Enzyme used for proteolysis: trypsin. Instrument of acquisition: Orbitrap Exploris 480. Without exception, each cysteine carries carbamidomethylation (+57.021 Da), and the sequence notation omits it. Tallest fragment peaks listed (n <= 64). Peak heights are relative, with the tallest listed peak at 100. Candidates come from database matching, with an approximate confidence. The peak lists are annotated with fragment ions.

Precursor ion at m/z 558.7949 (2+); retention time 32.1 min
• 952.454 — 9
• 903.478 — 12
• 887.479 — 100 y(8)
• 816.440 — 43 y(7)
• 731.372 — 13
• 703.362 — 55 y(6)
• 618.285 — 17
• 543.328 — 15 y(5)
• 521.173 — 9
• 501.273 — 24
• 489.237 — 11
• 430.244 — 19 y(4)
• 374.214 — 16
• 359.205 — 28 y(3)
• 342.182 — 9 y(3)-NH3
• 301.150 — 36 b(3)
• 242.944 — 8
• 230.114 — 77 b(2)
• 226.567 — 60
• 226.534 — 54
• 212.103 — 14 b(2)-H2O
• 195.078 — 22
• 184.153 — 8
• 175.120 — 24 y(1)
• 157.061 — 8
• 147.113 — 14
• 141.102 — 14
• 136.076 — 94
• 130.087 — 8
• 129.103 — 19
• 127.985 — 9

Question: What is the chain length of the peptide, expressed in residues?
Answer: The peptide has 10 residues.

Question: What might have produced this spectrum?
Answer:
1. TQAICLAPSR, 99%

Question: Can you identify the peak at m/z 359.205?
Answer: The m/z 359.205 peak is y(3), meaning the last 3 residues (PSR), charge 1+.